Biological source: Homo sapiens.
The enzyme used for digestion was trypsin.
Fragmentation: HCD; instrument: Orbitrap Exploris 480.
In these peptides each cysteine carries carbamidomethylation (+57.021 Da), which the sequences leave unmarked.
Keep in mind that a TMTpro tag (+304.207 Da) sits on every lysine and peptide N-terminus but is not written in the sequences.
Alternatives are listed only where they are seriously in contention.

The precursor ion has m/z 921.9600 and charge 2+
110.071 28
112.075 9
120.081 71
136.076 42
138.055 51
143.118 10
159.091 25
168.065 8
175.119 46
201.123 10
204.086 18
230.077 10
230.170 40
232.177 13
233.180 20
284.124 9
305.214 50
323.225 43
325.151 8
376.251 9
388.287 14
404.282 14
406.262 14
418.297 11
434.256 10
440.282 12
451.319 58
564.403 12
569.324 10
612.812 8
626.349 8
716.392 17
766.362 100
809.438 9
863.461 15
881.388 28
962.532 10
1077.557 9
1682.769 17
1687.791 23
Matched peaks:
| m/z | ion |
|---|---|
| 175.119 | y1 |
| 766.362 | y5 |
| 881.388 | y6 |
| 406.262 | b1 |
| 569.324 | b2 |
| 716.392 | b3 |
| 863.461 | b4 |
| 962.532 | b5 |
| 1077.557 | b6 |
| 230.077 | internal DN |
| 120.081 | imm(F) |
| 136.076 | imm(Y) |
| 159.091 | imm(W) |
| 305.214 | cleaved tag |
ID: TYFFVDNQYWR
How sure: 99%
Elemental formula: C83[13C]7H120N18[15N]2O22 | Calculated mass: 1841.9062 Da | Precursor mass error: -0.4 ppm | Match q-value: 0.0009 | Protein: Macrophage metalloelastase (MMP12, P39900) | Location: 392-402 | Protein's organism: Homo sapiens